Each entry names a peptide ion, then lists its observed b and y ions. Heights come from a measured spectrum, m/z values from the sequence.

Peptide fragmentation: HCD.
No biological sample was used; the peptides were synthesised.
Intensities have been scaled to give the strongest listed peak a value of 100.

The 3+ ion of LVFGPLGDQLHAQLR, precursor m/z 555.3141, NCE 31
175.119/6% = y1
213.160/34% = b2
288.203/4% = y2
312.682/2% = y5^2
360.228/1% = b3
416.262/7% = y3
433.254/2% = y7^2
487.299/20% = y4
490.767/3% = y8^2
519.278/33% = y9^2
575.820/17% = y10^2
624.358/100% = y5
624.840/44% = b12^2
652.857/64% = y12^2
726.391/50% = y13^2
737.442/11% = y6
775.926/3% = y14^2
865.500/12% = y7
980.527/8% = y8
1037.549/30% = y9
1150.633/7% = y10
1247.686/1% = y11

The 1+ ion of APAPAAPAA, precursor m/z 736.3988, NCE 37
161.092/3% = y2
169.097/80% = b2
240.134/100% = b3
258.145/68% = y3
329.182/15% = y4
337.187/30% = b4
408.224/37% = b5
479.261/14% = b6
497.272/10% = y6

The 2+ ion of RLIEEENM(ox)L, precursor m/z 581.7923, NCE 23
132.102/4% = y1
270.192/2% = b2
279.137/15% = y2
383.277/16% = b3
393.180/7% = y3
442.727/16% = b7^2
512.319/11% = b4
516.245/100% = b8^2
522.223/3% = y4
641.362/13% = b5
651.265/3% = y5
770.404/16% = b6
780.308/4% = y6
884.447/41% = b7
1031.483/21% = b8

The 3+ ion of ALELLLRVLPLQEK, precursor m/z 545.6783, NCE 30
147.113/3% = y1
185.128/18% = b2
276.155/4% = y2
307.679/2% = y5^2
314.171/5% = b3
404.214/2% = y3
405.266/5% = b7^2
427.255/2% = b4
491.806/2% = y8^2
517.298/1% = y4
548.348/8% = y9^2
604.890/15% = y10^2
614.351/26% = y5
661.432/33% = y11^2
725.953/100% = y12^2
727.435/2% = y6
782.495/7% = y13^2
809.524/3% = b7
826.503/2% = y7
908.593/6% = b8

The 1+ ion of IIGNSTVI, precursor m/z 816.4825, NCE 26
227.175/27% = b2
231.170/7% = y2
284.197/6% = b3
332.218/3% = y3
398.240/47% = b4
419.250/3% = y4
485.272/36% = b5
586.320/41% = b6
590.314/22% = y6
685.388/100% = b7
703.398/14% = y7

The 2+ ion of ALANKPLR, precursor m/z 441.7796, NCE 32
175.119/12% = y1
185.128/39% = b2
256.166/6% = b3
257.179/6% = y4^2
314.200/7% = y5^2
349.719/23% = y6^2
385.256/51% = y3
406.261/23% = y7^2
513.351/19% = y4
627.394/42% = y5
698.431/100% = y6

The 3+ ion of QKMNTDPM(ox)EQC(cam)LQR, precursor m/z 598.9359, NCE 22
175.119/6% = y1
288.650/2% = y4^2
303.178/6% = y2
352.679/2% = y5^2
359.663/3% = b6^2
388.201/1% = b3
408.189/3% = b7^2
416.262/5% = y3
417.200/2% = y6^2
481.707/5% = b8^2
539.244/100% = y8^2
546.228/6% = b9^2
576.292/15% = y4
596.758/6% = y9^2
603.292/1% = b5
610.258/6% = b10^2
647.282/1% = y10^2
690.273/2% = b11^2
704.351/11% = y5
718.319/26% = b6
746.815/2% = b12^2
769.823/2% = y12^2
810.844/3% = b13^2
833.393/13% = y6
833.871/1% = y13^2
962.407/2% = b8
980.429/2% = y7
1077.482/4% = y8
1091.450/1% = b9

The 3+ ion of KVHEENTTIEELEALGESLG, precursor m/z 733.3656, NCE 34
189.123/55% = y2
228.171/4% = b2
276.155/13% = y3
312.161/3% = b5^2
365.230/8% = b3
369.182/16% = b6^2
405.198/3% = y4
419.706/6% = b7^2
462.219/3% = y5
470.230/22% = b8^2
494.272/5% = b4
526.772/15% = b9^2
591.293/33% = b10^2
623.315/7% = b5
646.341/2% = y7
655.815/100% = b11^2
712.357/57% = b12^2
737.358/6% = b6
776.878/81% = b13^2
812.397/72% = b14^2
838.405/6% = b7
868.939/14% = b15^2
888.467/4% = y9
897.449/11% = b16^2
939.453/15% = b8
961.971/3% = b17^2
1052.537/16% = b9
1181.580/9% = b10
1310.622/8% = b11
1423.706/2% = b12

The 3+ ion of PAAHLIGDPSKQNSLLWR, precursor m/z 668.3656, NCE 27
169.097/7% = b2
175.119/12% = y1
181.103/1% = y2^2
240.134/7% = b3
361.198/5% = y2
377.193/10% = b4
474.282/6% = y3
490.277/15% = b5
522.801/8% = y8^2
544.298/5% = b11^2
566.317/2% = y9^2
587.366/3% = y4
603.361/12% = b6
608.328/4% = b12^2
614.844/100% = y10^2
665.349/5% = b13^2
672.357/5% = y11^2
674.398/8% = y5
700.868/17% = y12^2
708.865/2% = b14^2
757.410/24% = y13^2
775.410/46% = b8
788.441/17% = y6
813.952/22% = y14^2
882.481/9% = y15^2
916.500/20% = y7
918.000/5% = y16^2
953.518/3% = y17^2
959.495/4% = b10
1044.595/2% = y8
1087.589/3% = b11

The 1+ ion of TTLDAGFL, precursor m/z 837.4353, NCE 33
132.102/4% = y1
203.103/100% = b2
279.170/49% = y2
316.187/10% = b3
336.192/13% = y3
407.229/11% = y4
431.214/100% = b4
502.251/22% = b5
522.256/7% = y5
559.272/33% = b6
635.340/10% = y6
706.341/25% = b7

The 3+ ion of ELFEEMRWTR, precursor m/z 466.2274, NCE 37
175.119/31% = y1
243.134/2% = b2
276.167/11% = y2
309.677/4% = y4^2
375.197/55% = y5^2
439.719/43% = y6^2
462.246/22% = y3
504.240/88% = y7^2
577.774/100% = y8^2
634.316/5% = y9^2

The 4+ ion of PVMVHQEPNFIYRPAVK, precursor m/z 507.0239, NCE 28
147.113/41% = y1
197.128/34% = b2
282.652/16% = b5^2
328.169/19% = b3
346.681/28% = b6^2
402.233/9% = y10^3
411.202/38% = b7^2
414.271/9% = y4
423.763/6% = y7^2
427.237/16% = b4
459.729/3% = b8^2
497.298/6% = y8^2
516.750/34% = b9^2
533.619/47% = y13^3
554.319/6% = y9^2
564.296/22% = b5
566.642/19% = y14^3
570.372/3% = y5
590.284/12% = b10^2
593.971/28% = b15^3
602.846/100% = y10^2
610.322/78% = y15^3
626.994/9% = b16^3
643.345/88% = y16^3
667.367/16% = y11^2
731.396/28% = y12^2
733.436/50% = y6
799.926/25% = y13^2
821.397/9% = b7
846.520/16% = y7
849.460/9% = y14^2
890.454/19% = b15^2
993.588/6% = y8
1032.493/6% = b9
1107.631/3% = y9
1204.684/6% = y10

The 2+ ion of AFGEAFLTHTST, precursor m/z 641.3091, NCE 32
219.113/100% = b2
276.134/63% = b3
405.177/38% = b4
445.204/64% = y4
476.214/15% = b5
546.252/53% = y5
659.336/42% = y6
806.404/62% = y7
877.441/69% = y8
1063.505/87% = y10

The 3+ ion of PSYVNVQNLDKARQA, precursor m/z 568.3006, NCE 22
185.092/52% = b2
287.177/15% = y5^2
348.155/20% = b3
374.215/2% = y3
401.233/2% = y7^2
445.252/8% = y4
447.224/12% = b4
458.254/8% = y8^2
522.283/15% = y9^2
561.267/8% = b5
571.817/12% = y10^2
573.347/8% = y5
628.839/62% = y11^2
660.335/5% = b6
678.373/50% = y12^2
688.374/10% = y6
759.905/100% = y13^2
803.421/90% = y14^2
915.501/5% = y8